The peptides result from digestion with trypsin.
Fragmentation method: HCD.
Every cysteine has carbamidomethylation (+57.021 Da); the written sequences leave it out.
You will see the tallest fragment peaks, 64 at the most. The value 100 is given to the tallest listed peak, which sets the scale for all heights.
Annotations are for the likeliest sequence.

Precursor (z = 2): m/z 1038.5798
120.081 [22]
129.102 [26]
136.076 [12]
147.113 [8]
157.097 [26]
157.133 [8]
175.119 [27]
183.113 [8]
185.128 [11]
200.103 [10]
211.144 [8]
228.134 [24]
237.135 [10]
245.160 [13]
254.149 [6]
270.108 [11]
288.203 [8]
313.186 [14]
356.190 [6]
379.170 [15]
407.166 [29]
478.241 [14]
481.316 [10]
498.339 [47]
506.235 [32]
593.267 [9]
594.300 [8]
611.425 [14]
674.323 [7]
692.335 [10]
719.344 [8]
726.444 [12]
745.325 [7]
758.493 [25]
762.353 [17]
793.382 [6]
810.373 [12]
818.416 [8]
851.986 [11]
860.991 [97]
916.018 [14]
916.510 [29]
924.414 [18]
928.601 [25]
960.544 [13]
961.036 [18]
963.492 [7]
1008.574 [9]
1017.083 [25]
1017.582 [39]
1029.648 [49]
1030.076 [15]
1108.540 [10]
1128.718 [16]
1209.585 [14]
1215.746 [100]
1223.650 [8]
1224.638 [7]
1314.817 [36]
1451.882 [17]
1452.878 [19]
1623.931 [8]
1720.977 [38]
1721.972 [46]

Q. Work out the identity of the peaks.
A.
- y1 +R, 175.119
- y2 +L, 288.203
- y4 +PI, 498.339
- y5 +L, 611.425
- y6 +F, 758.493
- y8 +GI, 928.601
- y9 +T, 1029.648
- y10 +V, 1128.718
- y11 +S, 1215.746
- y12 +V, 1314.817
- y13 +H, 1451.882
- y13^2+, 726.444
- y15 +GD, 1623.931
- y16 +P, 1720.977
- y16^2+, 860.991
- y18^2+ +AQ, 960.544
- b1 +(+43.01)-I, 157.097
- b2 +A, 228.134
- b3 +Q, 356.190
- b7, 762.353
- y4-NH3, 481.316
- y16-H2O^2+, 851.986
- y17-H2O^2+, 916.018
- y17-NH3^2+, 916.510
- b7-NH3, 745.325
- b12-H2O^2+, 594.300
- a1, 129.102
- precursor-NH3^2+, 1030.076
- internal AQ, 200.103
- internal LP, 211.144
- internal HV, 237.135
- internal PGD, 270.108
- internal PGDH, 407.166
- internal PGDHV, 506.235
- internal PGDHVS, 593.267
- Imm-F, 120.081
- y13 isotope, 1452.878
- y16 isotope, 1721.972

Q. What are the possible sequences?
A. (+43.01)-IAQPGDHVSVTGIFLPILR (confidence 99%)

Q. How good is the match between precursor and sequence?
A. The expected m/z is 1038.5837, making the error -3.7 ppm.